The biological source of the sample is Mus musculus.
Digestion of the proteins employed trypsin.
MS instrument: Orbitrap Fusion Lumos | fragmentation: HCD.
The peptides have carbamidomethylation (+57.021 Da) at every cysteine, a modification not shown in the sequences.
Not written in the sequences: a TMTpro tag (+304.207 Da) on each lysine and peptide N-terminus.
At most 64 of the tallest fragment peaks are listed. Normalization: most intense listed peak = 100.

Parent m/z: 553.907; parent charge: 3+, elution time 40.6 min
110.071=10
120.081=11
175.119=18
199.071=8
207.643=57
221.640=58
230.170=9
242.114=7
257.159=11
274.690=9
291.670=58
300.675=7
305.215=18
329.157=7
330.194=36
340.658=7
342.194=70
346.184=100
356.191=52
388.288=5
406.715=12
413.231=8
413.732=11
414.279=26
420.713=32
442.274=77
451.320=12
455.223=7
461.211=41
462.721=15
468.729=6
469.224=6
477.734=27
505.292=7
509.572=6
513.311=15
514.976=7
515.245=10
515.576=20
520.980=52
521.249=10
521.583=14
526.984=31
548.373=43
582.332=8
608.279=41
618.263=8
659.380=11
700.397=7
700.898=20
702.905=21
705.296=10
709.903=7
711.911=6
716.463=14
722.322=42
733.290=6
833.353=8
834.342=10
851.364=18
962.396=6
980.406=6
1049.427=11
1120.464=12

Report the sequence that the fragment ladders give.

For the precursor at m/z 553.907 in charge state 3+, the neutral mass is 1658.699 Da.

y series read C-terminus first; origin at water plus a proton (19.018):
y1 175.119: +156.101 = R
y3 346.184: +171.065 = a gap that fits G + N (order open)
y4 461.211: +115.027 = D
y5 608.279: +147.068 = F
y6 722.322: +114.043 = N
y7 851.364: +129.042 = E
y8 980.406: +129.042 = E
Remaining mass between the last y ion and MH+: 679.30 = an unread stretch

b series from the N-terminal end, starting value H+ (1.007):
b1 442.274: +441.267 = H with the terminal +304.21
b2 513.311: +71.037 = A

From b 513.311, y 980.406 and the neutral mass: 167.00 = S(+79.97)

Sequence with mass gaps: HAS(ph)EENFD[gap 171.065]R.

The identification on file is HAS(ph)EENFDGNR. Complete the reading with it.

171.065: GN, 171.064 by calculation
Peptide mass: 1658.701 Da (calculated).

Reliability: 0.99
Identified fragments: 110.071 imm H, 120.081 imm F, 175.119 y(1), 221.640 b(1)²⁺, 257.159 b(2)²⁺, 291.670 b(3)-H3PO4²⁺, 305.215 intact tag, 329.157 y(3)-NH3, 340.658 b(3)²⁺, 346.184 y(3), 356.191 b(4)-H3PO4²⁺, 414.279 a(1), 420.713 b(5)-H3PO4²⁺, 442.274 b(1), 461.211 y(4), 477.734 b(6)-H3PO4²⁺, 513.311 b(2), 521.249 parent-H3PO4³⁺, 521.583 parent-H3PO4³⁺+i, 582.332 b(3)-H3PO4, 608.279 y(5), 705.296 y(6)-NH3, 722.322 y(6), 833.353 y(7)-H2O, 834.342 y(7)-NH3, 851.364 y(7), 962.396 y(8)-H2O, 980.406 y(8), 1049.427 y(9)-H3PO4, 1120.464 y(10)-H3PO4